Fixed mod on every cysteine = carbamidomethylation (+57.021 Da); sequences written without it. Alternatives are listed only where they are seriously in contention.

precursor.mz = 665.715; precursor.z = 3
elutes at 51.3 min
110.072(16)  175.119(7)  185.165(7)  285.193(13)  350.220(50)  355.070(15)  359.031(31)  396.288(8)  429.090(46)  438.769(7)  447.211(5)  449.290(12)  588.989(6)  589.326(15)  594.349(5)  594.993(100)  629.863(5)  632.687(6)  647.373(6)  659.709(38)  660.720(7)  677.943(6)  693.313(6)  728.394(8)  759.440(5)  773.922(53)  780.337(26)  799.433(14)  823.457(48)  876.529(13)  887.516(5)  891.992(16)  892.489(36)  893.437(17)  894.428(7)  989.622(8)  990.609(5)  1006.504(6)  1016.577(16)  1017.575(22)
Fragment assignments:
m/z 594.993: y16+++
m/z 773.922: y14++
m/z 350.220: b3
m/z 823.457: y15++
m/z 659.709: parent-H2O+++
m/z 780.337: y6
m/z 893.437: y7
m/z 891.992: y16++
m/z 110.072: immonium H
m/z 876.529: b9
m/z 449.290: b4
m/z 989.622: b10
m/z 438.769: b9++
m/z 175.119: y1
m/z 185.165: a2
m/z 1006.504: y8
m/z 632.687: y17+++
m/z 693.313: y5
m/z 447.211: y7++
m/z 759.440: b8-H2O
Candidate: VLHVGGTIVLLLSEDHHR
Estimated probability: 0.99
Chemical formula: C89H147N27O25 | Theoretical neutral mass: 1994.1061 Da | Share of listed intensity explained: 62% | Bond coverage: 10 of 17 | Protein match: U6 snRNA (guanine-N(2))-methyltransferase THUMPD2 (THUMPD2, Q9BTF0) | Protein positions: 397-414 | Order taken from the database: G5-V9, E14-H17

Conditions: Origin (species): Homo sapiens. Protein digestion was performed with trypsin. Peptides were fragmented with HCD.